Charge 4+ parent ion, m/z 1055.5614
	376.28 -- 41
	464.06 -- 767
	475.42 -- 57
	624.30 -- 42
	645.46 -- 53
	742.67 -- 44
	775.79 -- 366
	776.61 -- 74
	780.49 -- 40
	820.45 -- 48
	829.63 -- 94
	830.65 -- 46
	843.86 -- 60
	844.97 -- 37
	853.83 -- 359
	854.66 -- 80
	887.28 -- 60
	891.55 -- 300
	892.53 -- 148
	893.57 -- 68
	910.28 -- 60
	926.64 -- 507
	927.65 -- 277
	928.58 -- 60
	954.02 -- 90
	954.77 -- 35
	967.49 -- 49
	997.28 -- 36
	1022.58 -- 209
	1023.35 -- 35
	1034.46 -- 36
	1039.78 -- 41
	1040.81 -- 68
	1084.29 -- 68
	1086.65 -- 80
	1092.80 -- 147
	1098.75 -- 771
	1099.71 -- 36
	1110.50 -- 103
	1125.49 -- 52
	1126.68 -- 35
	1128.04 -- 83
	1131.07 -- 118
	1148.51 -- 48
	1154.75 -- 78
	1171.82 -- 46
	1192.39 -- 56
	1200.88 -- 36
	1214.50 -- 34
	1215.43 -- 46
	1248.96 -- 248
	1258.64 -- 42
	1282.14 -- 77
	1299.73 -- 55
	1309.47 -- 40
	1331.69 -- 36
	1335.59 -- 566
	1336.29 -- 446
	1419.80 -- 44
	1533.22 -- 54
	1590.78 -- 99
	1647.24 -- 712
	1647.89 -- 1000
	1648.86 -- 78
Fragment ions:
m/z 376.28: y1
m/z 464.06: y7 2+
m/z 475.42: y2
m/z 645.46: y4
m/z 820.45: b5
m/z 829.63: y6
m/z 830.65: y6 M+1
m/z 891.55: b6
m/z 892.53: b6 M+1
m/z 926.64: y7
m/z 927.65: y7 M+1
m/z 954.02: y16 2+
m/z 1022.58: y8-NH3
m/z 1039.78: y8
m/z 1110.50: y31 3+
m/z 1128.04: y20 2+ or y32-H2O 3+
m/z 1154.75: y9
m/z 1171.82: y21 2+
m/z 1215.43: y22 2+
m/z 1258.64: y23 2+
m/z 1299.73: b10
m/z 1309.47: y24 2+
m/z 1335.59: b24 2+
m/z 1590.78: b29 2+
m/z 1647.24: b30 2+
Suggested sequence: [+229.1629]-IENFSAPPDVTTTTSSSSSSSSIRPAN[+0.9840]IDLPPSGIVK[+229.1629]
Est. probability: 0.60
Other candidates: [+229.1629]-IENFSAPPDVTTTTSSSSSSSSIR[+0.9840]PANIDLPPSGIVK[+229.1629], probability 0.15; [+229.1629]-IENFSAPPDVTTTTSSSSSSSSIRPANIDLPPSGIVK[+229.1629] isolated at M+1, probability 0.10

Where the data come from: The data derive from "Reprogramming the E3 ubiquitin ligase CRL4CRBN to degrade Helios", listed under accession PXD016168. Sample from Homo sapiens. Experimental condition: run type: fraction series; strain: Jurkat; material: cells; health: T-cell acute lymphoblastic leukemia cell line; time: 4 hours; tmt channels: vehicle (DMSO) x3, ALV1 1 µM, ALV2 1 µM; fraction: 9. Proteolytic enzyme: trypsin. Spectra from Orbitrap Fusion Lumos, fragmentation method CID. The fragment scans are low resolution (about ±0.5 m/z).